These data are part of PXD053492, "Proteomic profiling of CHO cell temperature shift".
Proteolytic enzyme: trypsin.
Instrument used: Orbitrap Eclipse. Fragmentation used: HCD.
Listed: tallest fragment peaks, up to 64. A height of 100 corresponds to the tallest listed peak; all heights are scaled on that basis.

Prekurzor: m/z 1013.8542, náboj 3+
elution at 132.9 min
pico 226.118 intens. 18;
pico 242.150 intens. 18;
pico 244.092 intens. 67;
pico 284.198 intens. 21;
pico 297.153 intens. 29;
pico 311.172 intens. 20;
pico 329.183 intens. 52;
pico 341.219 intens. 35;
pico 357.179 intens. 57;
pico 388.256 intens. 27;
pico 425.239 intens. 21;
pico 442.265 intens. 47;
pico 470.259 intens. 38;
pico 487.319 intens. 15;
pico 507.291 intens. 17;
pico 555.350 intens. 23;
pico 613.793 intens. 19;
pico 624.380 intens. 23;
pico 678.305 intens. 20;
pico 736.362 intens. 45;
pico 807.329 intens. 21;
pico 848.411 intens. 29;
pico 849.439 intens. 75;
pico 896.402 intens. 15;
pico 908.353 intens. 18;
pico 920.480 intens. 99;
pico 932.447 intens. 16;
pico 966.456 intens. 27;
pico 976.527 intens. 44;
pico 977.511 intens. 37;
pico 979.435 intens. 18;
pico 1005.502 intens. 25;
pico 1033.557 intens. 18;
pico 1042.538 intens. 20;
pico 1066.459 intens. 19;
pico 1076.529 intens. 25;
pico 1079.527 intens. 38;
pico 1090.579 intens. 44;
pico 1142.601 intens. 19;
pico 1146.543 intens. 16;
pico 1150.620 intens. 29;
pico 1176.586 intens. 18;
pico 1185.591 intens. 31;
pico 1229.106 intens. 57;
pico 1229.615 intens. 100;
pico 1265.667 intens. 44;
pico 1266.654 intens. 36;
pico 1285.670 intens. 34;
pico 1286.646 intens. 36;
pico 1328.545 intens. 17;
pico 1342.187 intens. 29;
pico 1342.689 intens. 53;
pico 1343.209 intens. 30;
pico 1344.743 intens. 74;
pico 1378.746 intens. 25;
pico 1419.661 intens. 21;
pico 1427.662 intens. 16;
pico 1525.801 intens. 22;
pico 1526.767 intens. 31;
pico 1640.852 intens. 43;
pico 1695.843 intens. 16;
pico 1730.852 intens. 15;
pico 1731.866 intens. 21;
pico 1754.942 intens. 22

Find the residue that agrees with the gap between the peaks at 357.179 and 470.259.
They sit 113.080 apart, and that matches leucine or isoleucine (L/I) (residue mass 113.084).

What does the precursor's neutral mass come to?
From (m/z − 1.00728) × 3 we get 3038.541 Da.

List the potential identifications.
GEGILISSEASELLDFIDNQGQVHVIQK 0.99

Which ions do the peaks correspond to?
1229.62 = y22 2+ iso1 | 244.09 = b3 | 357.18 = b4 | 1229.11 = y22 2+ | 1342.69 = y24 2+ iso1 | 329.18 = a4 | 442.27 = a5 | 1265.67 = y11 | 1640.85 = y14 | 470.26 = b5 | 1286.65 = b13 | 341.22 = internal VIQ | 1285.67 = y23 2+ | 1185.59 = y21 2+ | 1150.62 = y10 | 1342.19 = y24 2+ | 388.26 = y3 | 1378.75 = y12 | 624.38 = y5 | 1525.80 = y13 | 284.20 = internal GIL | 1176.59 = y21-H2O 2+ | 487.32 = y4

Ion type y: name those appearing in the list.
y3, y4, y5, y10, y11, y12, y13, y14, y21, y22, y23 and y24.

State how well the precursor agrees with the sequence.
-5.0 ppm, based on a calculated m/z of 1013.8593.

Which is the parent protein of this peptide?
Tubulin--tyrosine ligase (Ttl, A0A8C2MG58), residues 157 to 184.

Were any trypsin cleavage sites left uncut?
No, none.